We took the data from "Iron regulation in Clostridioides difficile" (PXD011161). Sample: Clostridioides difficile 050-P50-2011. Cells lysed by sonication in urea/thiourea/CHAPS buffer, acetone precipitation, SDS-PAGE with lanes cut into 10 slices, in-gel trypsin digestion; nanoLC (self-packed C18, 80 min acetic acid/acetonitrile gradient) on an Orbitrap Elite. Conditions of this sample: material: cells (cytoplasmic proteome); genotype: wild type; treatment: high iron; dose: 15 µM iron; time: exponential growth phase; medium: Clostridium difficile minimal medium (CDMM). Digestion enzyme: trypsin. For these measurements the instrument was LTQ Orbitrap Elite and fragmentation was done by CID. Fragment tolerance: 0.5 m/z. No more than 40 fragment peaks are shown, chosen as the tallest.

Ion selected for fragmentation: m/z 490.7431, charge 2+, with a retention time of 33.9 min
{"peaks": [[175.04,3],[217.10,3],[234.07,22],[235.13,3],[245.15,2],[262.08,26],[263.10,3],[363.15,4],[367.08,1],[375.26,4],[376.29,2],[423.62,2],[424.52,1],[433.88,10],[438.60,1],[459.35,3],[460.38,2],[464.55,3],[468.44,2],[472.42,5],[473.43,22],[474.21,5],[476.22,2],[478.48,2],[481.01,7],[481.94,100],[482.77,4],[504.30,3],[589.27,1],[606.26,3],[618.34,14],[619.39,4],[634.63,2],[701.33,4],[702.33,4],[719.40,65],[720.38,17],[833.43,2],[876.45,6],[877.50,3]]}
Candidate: NFTNEISR
Assignment confidence: near certain
Elemental formula: C41H65N13O15; Calculated mass: 979.4723 Da; Mass error: -0.7 ppm; Share of listed intensity explained: 74%; Cleavages seen: 6 of 7; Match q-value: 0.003; Protein: Chromosome partition protein Smc (smc, A0AB74R098); Location: 313-320; Taxon: Clostridioides difficile; Observed mass: 979.472 Da; Residues the ladder does not order: I6-S7
Matched peaks: 175.04 y1, 234.07 a2, 262.08 b2 or y2, 363.15 b3, 375.26 y3, 433.88 y7++, 481.94 prec-H2O++, 504.30 y4, 589.27 b5-NH3, 606.26 b5, 618.34 y5, 619.39 y5 13C, 719.40 y6, 720.38 y6 13C